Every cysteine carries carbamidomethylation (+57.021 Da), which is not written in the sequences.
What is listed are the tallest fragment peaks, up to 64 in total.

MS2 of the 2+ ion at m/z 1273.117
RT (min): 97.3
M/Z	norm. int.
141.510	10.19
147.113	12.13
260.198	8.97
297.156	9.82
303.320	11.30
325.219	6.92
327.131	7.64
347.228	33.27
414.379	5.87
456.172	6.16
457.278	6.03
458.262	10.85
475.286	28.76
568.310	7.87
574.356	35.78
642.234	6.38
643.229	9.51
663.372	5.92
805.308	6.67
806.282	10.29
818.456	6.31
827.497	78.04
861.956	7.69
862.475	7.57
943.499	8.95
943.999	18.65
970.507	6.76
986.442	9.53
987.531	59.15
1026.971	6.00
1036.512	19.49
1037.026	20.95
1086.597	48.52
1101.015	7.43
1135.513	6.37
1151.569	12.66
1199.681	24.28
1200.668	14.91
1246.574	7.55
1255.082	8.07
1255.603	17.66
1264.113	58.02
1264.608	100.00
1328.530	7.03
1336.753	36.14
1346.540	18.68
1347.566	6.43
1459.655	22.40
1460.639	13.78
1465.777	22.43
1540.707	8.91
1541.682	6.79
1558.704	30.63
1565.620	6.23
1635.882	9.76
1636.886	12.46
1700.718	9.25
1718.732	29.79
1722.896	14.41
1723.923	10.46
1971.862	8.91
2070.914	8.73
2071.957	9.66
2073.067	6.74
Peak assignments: 147.113 -> y1, 260.198 -> y2, 347.228 -> y3, 475.286 -> y4, 574.356 -> y5, 827.497 -> y8, 987.531 -> y9, 1086.597 -> y10, 1199.681 -> y11, 1336.753 -> y12, 1465.777 -> y13, 1635.882 -> y15, 818.456 -> y15^2, 1722.896 -> y16, 861.956 -> y16^2, 943.499 -> y17^2, 1036.512 -> y19^2, 1151.569 -> y21^2, 1346.540 -> b12, 1459.655 -> b13, 1558.704 -> b14, 1718.732 -> b15, 1971.862 -> b18, 986.442 -> b18^2, 2070.914 -> b19, 457.278 -> y4-18, 458.262 -> y4-17, 970.507 -> y9-17, 327.131 -> b3-18, 456.172 -> b4-18, 642.234 -> b6-18, 643.229 -> b6-17, 805.308 -> b7-18, 806.282 -> b7-17, 1328.530 -> b12-18, 1540.707 -> b14-18, 1541.682 -> b14-17, 1700.718 -> b15-18, 1026.971 -> b19-18^2, 1264.113 -> precursor-18^2, 1264.608 -> precursor-17^2, 568.310 -> int. PGVVQS, 943.999 -> y17^2 isotope, 1636.886 -> y15 isotope
Putative IDs:
- ENTEGEYSGIEHIVCPGVVQSIK (very high, 99%)
Chemical formula: C109H173N29O39S | Monoisotopic mass: 2544.2166 Da | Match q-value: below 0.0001

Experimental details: The digesting enzyme was trypsin. Fragmentation was carried out by HCD.